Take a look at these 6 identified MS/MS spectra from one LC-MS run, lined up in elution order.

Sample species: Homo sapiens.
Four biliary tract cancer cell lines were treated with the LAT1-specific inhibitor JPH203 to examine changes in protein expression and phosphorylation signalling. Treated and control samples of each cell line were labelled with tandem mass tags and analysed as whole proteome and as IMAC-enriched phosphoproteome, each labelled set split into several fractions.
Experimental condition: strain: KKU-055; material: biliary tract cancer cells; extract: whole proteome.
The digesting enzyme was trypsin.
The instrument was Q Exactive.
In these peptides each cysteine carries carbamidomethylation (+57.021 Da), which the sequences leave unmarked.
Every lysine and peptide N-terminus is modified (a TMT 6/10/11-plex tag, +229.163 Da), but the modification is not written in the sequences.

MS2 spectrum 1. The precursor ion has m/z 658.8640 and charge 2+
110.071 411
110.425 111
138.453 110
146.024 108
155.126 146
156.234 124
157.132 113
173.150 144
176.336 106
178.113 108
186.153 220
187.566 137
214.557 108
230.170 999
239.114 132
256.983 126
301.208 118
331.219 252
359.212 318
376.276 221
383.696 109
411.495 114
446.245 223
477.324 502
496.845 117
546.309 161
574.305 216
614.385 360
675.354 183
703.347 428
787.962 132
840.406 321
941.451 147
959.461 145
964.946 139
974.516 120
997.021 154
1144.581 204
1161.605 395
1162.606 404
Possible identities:
1) ESQEHTK (confident, 99%)
Chemical formula: C50[13C]8H95N13[15N]2O19
Mass error: -0.2 ppm
Backbone bonds with an ion: 6 of 6
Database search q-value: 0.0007
Fragment assignments: 230.17 tag ion, 477.32 y2, 703.35 b4, 110.07 imm H, 614.39 y3, 840.41 b5, 359.21 b1, 331.22 a1, 446.25 b2, 376.28 y1, 574.31 b3, 675.35 a4, 546.31 a3, 941.45 b6, 239.11 internal-HT

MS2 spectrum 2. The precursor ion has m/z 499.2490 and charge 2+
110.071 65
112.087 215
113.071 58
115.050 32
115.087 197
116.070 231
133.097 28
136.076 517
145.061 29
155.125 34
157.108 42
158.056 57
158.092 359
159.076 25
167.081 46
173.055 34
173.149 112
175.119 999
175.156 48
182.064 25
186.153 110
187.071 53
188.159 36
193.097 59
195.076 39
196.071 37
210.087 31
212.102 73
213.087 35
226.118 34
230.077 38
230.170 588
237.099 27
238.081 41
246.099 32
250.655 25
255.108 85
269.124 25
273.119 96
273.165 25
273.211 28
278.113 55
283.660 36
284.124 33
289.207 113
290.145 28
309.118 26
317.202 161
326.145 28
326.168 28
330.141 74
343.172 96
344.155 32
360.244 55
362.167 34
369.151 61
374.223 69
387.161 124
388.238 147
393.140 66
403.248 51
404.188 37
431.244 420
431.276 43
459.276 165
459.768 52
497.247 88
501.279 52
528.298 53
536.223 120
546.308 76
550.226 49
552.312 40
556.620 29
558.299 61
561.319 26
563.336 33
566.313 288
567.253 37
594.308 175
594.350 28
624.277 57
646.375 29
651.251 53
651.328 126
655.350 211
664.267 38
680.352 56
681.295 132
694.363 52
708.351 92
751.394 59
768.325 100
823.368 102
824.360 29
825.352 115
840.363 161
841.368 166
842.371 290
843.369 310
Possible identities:
1) SGGYGGDR (confident, 99%)
Chemical formula: C38[13C]4H65N12[15N]O15
Mass error: +0.7 ppm
Backbone bonds with an ion: 7 of 7
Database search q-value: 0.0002
Fragment assignments: 175.12 y1, 230.17 tag ion, 136.08 imm Y, 431.24 b3, 158.09 y1-NH3, 566.31 a4, 112.09 imm R-NH3, 594.31 b4, 317.20 b1, 681.30 y7, 651.33 b5, 387.16 y4-NH3, 289.21 a1, 273.12 y2-NH3, 708.35 b6, 330.14 y3-NH3, 374.22 b2, 393.14 internal-YGGD, 624.28 y6, 680.35 a6, 278.11 internal-GGY, 403.25 a3, 550.23 y5-NH3, 157.11 y1-H2O, 230.08 internal-GGD, 664.27 y7-NH3, 567.25 y5, 404.19 y4, 290.15 y2

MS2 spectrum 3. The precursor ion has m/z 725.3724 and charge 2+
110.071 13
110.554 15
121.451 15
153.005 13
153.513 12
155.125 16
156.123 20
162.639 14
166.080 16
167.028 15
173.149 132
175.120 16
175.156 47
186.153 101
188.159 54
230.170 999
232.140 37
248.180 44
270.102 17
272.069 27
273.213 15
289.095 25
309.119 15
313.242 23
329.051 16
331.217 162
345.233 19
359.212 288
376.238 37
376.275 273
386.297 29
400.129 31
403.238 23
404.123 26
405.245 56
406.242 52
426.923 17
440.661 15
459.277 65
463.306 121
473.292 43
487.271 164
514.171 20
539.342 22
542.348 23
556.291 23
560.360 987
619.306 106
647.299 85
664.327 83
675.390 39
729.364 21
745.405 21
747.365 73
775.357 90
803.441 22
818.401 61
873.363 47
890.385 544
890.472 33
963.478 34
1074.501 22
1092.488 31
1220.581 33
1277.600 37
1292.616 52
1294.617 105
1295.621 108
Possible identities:
1) EQCQDPSK (confident, 99%)
Chemical formula: C54[13C]8H102N14[15N]2O21S
Mass error: -2.3 ppm
Backbone bonds with an ion: 7 of 7
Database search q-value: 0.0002
Fragment assignments: 230.17 tag ion, 560.36 y3, 890.39 b5, 359.21 b1, 376.28 y1, 487.27 b2, 331.22 a1, 463.31 y2, 619.31 a3, 775.36 b4, 647.30 b3, 747.37 a4, 459.28 a2, 873.36 b5-NH3, 675.39 y4, 963.48 y6, 404.12 internal-CQD, 289.10 internal-QC, 542.35 y3-H2O, 803.44 y5, 1074.50 y7-NH3

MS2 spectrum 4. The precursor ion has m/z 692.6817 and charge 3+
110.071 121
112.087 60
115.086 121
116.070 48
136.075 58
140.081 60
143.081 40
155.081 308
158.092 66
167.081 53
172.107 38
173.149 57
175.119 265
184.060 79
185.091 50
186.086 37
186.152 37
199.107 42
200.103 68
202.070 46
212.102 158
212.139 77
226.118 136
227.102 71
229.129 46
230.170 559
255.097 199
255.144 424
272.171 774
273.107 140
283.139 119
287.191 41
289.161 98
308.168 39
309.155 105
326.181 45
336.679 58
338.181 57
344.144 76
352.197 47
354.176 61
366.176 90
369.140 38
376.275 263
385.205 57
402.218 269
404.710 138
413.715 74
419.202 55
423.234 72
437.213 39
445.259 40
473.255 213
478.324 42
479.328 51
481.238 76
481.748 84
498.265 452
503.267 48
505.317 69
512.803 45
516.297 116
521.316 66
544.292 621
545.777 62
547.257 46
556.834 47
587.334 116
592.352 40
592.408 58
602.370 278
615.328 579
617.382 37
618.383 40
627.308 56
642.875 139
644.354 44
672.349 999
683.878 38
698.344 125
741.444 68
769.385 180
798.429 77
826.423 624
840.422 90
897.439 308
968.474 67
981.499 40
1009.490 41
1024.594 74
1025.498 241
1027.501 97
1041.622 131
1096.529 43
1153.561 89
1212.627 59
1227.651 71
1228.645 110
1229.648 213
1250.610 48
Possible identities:
1) GDAAAGPGPGAGAGAAAEPEPR (confident, 99%)
Chemical formula: C84[13C]4H139N26[15N]O31
Mass error: -0.1 ppm
Backbone bonds with an ion: 19 of 21
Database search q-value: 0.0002
Fragment assignments: 672.35 b6, 272.17 y2, 826.42 b8, 544.29 b4, 615.33 b5, 230.17 tag ion, 498.27 y4, 255.14 y2-NH3, 155.08 internal-GP, 897.44 y9, 402.22 b2, 175.12 y1, 1025.50 y11, 473.26 b3, 769.39 y7, 212.10 internal-GPG, 226.12 internal-AGP, 698.34 y6, 115.09 internal-AA-CO, 283.14 internal-AGPG, 587.33 a5, 516.30 a4, 309.16 internal-GPGP, 840.42 y8, 1153.56 y13, 798.43 a8, 481.24 y4-NH3, 227.10 internal-EP, 200.10 internal-AAG, 968.47 y10, 158.09 y1-NH3, 354.18 internal-PGAGA, 112.09 imm R-NH3, 627.31 y5, 1250.61 y14, 644.35 a6, 1096.53 y12, 199.11 internal-EP-CO, 287.19 b1, 143.08 internal-AA, 445.26 a3, 437.21 internal-PGPGAG, 186.09 internal-GAG

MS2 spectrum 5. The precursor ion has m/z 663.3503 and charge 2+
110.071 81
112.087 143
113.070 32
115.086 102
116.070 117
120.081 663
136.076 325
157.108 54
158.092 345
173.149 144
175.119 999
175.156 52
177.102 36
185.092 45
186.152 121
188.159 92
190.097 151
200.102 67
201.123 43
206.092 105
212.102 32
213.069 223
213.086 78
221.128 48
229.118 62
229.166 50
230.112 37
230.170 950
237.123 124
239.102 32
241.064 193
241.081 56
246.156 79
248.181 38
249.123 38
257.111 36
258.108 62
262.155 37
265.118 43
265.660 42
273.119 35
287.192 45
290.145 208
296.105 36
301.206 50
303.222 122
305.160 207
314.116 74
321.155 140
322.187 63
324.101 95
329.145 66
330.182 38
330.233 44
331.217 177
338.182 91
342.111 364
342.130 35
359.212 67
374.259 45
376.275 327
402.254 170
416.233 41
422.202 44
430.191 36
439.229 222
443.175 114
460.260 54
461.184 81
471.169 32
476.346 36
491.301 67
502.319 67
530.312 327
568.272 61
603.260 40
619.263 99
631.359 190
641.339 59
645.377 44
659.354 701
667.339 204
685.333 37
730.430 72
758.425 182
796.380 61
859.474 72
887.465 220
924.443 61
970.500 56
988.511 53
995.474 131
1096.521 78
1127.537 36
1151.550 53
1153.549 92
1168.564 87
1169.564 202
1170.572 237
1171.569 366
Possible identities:
1) TAQEVETYR (confident, 99%)
Chemical formula: C54[13C]4H93N14[15N]O20
Mass error: +2.6 ppm
Backbone bonds with an ion: 8 of 8
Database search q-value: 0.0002
Fragment assignments: 175.12 y1, 230.17 tag ion, 659.35 b4, 158.09 y1-NH3, 530.31 b3, 136.08 imm Y, 439.23 y3, 887.47 b6, 667.34 y5, 631.36 a4, 758.43 b5, 331.22 b1, 402.25 b2, 112.09 imm R-NH3, 321.16 y2-NH3, 995.47 y8, 303.22 a1, 338.18 y2, 859.47 a6, 730.43 a5, 502.32 a3, 329.15 internal-AQE, 568.27 y4, 924.44 y7, 796.38 y6, 641.34 b4-H2O, 970.50 b7-H2O, 157.11 y1-H2O, 988.51 b7, 374.26 a2, 422.20 y3-NH3

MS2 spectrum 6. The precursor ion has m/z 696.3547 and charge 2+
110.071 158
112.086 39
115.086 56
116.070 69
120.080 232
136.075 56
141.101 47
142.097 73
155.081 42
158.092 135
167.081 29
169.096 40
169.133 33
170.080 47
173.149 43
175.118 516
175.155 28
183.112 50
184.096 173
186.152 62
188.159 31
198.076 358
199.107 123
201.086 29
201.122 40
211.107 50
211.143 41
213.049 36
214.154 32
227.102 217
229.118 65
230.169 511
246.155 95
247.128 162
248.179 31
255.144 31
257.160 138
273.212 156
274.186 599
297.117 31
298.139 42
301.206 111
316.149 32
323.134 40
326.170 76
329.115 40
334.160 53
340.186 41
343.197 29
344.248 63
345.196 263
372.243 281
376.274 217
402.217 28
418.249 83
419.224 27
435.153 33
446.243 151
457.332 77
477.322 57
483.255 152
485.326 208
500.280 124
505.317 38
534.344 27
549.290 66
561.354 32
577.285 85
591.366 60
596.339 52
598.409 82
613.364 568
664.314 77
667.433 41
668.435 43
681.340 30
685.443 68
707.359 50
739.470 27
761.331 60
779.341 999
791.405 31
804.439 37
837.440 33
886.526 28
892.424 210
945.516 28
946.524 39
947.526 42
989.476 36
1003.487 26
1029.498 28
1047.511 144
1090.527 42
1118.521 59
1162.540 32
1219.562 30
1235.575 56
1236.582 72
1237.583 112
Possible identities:
1) DTMSDLPEVR (confident, 99%)
Chemical formula: C55[13C]4H99N14[15N]O21S
Mass error: -1.2 ppm
Backbone bonds with an ion: 9 of 9
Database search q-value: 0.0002
Fragment assignments: 779.34 b5, 274.19 y2, 613.36 y5, 175.12 y1, 230.17 tag ion, 345.20 b1, 227.10 internal-PE, 892.42 b6, 483.26 y4-NH3, 446.24 b2, 1047.51 y9, 257.16 y2-NH3, 158.09 y1-NH3, 500.28 y4, 199.11 internal-PE-CO, 577.29 b3, 418.25 a2, 664.31 b4, 326.17 internal-DLP, 549.29 a3, 229.12 internal-DL, 761.33 b5-H2O, 1118.52 b8, 596.34 y5-NH3, 298.14 internal-SDL-H2O, 1090.53 a8, 340.19 internal-LPE, 211.14 internal-LP, 201.12 internal-DL-CO, 112.09 imm R-NH3, 989.48 b7, 435.15 internal-TMSD, 316.15 internal-SDL, 1029.50 y9-H2O